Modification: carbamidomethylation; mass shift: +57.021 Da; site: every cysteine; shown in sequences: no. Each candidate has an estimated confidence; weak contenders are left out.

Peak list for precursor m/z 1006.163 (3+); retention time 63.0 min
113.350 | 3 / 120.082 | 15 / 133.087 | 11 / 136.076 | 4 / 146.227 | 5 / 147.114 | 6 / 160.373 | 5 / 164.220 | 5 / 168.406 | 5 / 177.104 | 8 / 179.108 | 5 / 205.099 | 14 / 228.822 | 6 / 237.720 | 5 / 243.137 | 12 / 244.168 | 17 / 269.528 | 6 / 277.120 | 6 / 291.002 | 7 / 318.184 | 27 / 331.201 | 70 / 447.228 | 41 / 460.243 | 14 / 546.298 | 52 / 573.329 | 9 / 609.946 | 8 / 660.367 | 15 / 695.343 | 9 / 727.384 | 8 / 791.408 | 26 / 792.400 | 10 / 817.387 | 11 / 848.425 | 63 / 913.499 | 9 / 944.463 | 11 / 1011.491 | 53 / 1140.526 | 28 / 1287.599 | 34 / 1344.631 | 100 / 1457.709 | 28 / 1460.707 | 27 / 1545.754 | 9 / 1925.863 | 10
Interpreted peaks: imm F at 120.082; imm Y at 136.076; y1 at 147.114; a2 at 177.104; b2 at 205.099; int(LE) at 243.137; y2 at 244.168; int(FE) at 277.120; b3 at 318.184; y3 at 331.201; b4 at 447.228; y4 at 460.243; b5 at 546.298; y5 at 573.329; y6 at 660.367; y7 at 791.408; b8-NH3 at 817.387; y8 at 848.425; y9 at 1011.491; y10 at 1140.526; y11 at 1287.599; y12 at 1344.631; y13 at 1457.709; b14 at 1460.707
Leading candidate: GFLEVSNSPLSEEAVLGFEYGMSIESPK (99%)
Modified residues: none; Monoisotopic mass: 3015.4423 Da; Protein match: 2-oxoadipate dehydrogenase complex component E1 (DHTKD1, Q96HY7); Residues: 629-656; Neutral mass: 3015.467 Da; Order not fixed by the main ion series: G1-F2, S6-A14

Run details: The sample derives from Homo sapiens. Peptides were produced with trypsin as the protease. Fragmentation = HCD.